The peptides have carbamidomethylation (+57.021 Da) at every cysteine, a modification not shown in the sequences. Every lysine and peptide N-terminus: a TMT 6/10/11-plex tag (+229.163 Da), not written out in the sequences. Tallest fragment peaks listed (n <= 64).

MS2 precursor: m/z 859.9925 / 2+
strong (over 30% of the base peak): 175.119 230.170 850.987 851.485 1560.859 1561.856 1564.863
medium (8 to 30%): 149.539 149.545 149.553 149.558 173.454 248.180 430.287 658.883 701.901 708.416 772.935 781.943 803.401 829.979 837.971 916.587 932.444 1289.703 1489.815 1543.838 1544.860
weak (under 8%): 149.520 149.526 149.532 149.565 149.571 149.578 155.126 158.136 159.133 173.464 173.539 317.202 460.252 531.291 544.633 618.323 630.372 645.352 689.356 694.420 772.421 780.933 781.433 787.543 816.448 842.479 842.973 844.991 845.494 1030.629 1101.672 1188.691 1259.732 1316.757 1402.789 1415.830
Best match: SIKENASAGVER (0.99)
Mods: only the fixed ones; Formula: C67[13C]8H129N19[15N]2O24; Monoisotopic mass: 1717.9728 Da; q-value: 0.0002; Protein match: Ras-related protein Rab-13 (RAB13, P51153); Position in protein: 105-116; Measured neutral mass: 1717.970 Da; Residues the ladder does not order: none
Fragment annotation: 175.119 [y1], 460.252 [y4], 531.291 [y5], 618.323 [y6], 689.356 [y7], 803.401 [y8], 932.444 [y9], 1289.703 [y10], 645.352 [y10^2+], 1402.789 [y11], 701.901 [y11^2+], 317.202 [b1], 430.287 [b2], 787.543 [b3], 916.587 [b4], 1030.629 [b5], 1101.672 [b6], 1188.691 [b7], 1259.732 [b8], 630.372 [b8^2+], 1316.757 [b9], 658.883 [b9^2+], 1415.830 [b10], 708.416 [b10^2+], 1544.860 [b11], 772.935 [b11^2+], 850.987 [prec-18^2+], 851.485 [prec-17^2+], 230.170 [cleaved tag]

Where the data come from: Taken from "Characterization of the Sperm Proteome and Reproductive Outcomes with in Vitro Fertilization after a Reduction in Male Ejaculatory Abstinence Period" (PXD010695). Origin (species): Homo sapiens. The sample: material: sperm from semen; clinical group: normal. Proteolysis was carried out with trypsin. For these measurements the instrument was Orbitrap Fusion and fragmentation was done by HCD.